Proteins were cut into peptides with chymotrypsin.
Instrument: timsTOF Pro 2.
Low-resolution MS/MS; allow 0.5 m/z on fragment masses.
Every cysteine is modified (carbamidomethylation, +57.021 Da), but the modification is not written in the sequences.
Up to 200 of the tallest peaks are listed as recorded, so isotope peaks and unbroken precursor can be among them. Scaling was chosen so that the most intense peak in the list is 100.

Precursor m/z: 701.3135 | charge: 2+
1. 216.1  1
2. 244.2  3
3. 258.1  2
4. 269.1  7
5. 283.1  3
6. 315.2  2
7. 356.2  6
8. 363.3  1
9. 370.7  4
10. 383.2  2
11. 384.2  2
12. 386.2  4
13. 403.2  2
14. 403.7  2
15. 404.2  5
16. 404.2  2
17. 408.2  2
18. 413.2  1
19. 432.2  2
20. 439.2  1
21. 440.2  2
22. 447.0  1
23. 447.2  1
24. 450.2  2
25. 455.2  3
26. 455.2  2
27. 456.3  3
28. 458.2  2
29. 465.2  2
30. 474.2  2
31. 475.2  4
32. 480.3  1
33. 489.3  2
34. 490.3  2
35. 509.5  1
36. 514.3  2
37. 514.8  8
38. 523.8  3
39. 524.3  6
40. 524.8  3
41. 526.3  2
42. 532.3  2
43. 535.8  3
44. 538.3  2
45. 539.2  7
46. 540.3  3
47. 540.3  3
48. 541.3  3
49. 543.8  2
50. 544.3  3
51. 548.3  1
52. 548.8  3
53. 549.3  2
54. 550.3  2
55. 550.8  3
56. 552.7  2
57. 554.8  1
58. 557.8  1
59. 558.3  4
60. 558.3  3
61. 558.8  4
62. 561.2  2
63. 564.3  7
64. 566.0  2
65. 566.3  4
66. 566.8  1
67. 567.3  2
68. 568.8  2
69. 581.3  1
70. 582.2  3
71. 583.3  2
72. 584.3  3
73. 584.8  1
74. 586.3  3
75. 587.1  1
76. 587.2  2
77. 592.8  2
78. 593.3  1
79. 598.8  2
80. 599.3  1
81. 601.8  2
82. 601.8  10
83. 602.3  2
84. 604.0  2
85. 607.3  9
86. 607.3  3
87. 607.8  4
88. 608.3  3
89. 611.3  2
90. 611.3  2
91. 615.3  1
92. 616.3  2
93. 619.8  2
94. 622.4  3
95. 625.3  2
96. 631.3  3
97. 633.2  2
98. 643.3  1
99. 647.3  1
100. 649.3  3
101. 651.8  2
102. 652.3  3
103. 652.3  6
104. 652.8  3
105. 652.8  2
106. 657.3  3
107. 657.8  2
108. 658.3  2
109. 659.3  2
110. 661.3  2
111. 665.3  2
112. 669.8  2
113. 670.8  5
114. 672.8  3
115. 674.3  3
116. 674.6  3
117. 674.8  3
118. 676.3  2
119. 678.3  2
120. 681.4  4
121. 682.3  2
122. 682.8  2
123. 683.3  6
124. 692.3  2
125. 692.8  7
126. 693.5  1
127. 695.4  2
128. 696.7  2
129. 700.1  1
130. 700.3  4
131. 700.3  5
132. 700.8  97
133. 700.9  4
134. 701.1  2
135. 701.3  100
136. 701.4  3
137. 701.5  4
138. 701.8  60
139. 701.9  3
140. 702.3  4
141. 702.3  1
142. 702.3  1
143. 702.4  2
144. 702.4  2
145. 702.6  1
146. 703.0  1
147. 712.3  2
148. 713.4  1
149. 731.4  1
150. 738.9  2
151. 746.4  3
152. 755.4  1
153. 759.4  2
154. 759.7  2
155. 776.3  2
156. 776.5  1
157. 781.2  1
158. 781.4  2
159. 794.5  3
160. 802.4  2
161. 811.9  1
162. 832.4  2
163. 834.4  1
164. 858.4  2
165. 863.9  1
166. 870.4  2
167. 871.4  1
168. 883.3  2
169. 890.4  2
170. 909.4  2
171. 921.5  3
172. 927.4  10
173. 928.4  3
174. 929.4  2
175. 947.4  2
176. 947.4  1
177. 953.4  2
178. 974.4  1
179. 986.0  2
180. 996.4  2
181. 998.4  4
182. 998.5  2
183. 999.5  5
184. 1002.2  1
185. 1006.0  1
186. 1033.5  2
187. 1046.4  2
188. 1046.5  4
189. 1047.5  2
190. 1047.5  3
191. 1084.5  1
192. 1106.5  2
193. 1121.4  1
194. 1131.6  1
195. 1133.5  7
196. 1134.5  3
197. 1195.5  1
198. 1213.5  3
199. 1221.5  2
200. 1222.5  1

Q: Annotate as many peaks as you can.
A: 269.1 is y(2) | 356.2 is y(3) | 455.2 is y(4) | 599.3 is y(6) | 755.4 is y(7) | 870.4 is y(8) | 927.4 is y(9) | 998.4 is y(10) | 1213.5 is y(12) | 607.3 is y(12)++ | 404.2 is b(4) | 475.2 is b(5) | 532.3 is b(6) | 647.3 is b(7) | 947.4 is b(10) | 1046.5 is b(11) | 1133.5 is b(12) | 258.1 is b(3)-H2O | 386.2 is b(4)-H2O | 458.2 is b(5)-NH3 | 447.2 is a(5) | 692.3 is parent-H2O++ | 871.4 is y(8) 13C | 928.4 is y(9) 13C | 1047.5 is b(11) 13C | 1134.5 is b(12) 13C

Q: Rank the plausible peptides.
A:
* STSQAGDRGSVSSY (99%)

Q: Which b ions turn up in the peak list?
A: b4, b5, b6, b7, b10, b11 and b12.

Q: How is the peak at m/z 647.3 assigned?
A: That peak, m/z 647.3, is b(7): the first 7 residues (STSQAGD), charge 1+.

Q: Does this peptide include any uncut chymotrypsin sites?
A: No.

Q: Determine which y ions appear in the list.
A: y2, y3, y4, y6, y7, y8, y9, y10 and y12.